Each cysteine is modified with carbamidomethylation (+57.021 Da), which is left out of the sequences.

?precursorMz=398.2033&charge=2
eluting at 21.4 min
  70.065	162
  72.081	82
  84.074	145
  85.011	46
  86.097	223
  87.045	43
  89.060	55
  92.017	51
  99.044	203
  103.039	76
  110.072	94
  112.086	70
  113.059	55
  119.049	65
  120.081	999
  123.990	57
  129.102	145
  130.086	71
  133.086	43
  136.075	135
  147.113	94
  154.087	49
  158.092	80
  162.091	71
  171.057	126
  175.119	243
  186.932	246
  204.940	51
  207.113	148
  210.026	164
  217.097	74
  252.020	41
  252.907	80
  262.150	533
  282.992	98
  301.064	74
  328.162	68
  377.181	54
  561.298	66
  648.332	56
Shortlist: {"FSALDSR": "99%"}
PTMs: none
Precursor error: -0.3 ppm
Explained intensity: 49%
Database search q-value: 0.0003
Neutral mass: 794.392 Da
Order not fixed by the main ion series: A3-L4
Peak assignments: {"y1": 175.119, "y2": 262.150, "y3": 377.181, "y5": 561.298, "y6": 648.332, "y1-NH3": 158.092, "b2-H2O": 217.097, "a2": 207.113, "imm(L/I)": 86.097, "imm(R-NH3)": 112.086, "imm(F)": 120.081}

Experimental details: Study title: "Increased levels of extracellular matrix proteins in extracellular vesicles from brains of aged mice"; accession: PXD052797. This one is from Mus musculus. Sample conditions: strain: C57BL/6J; material: brain extracellular vesicles. Digestion was done with trypsin. MS instrument: Q Exactive HF.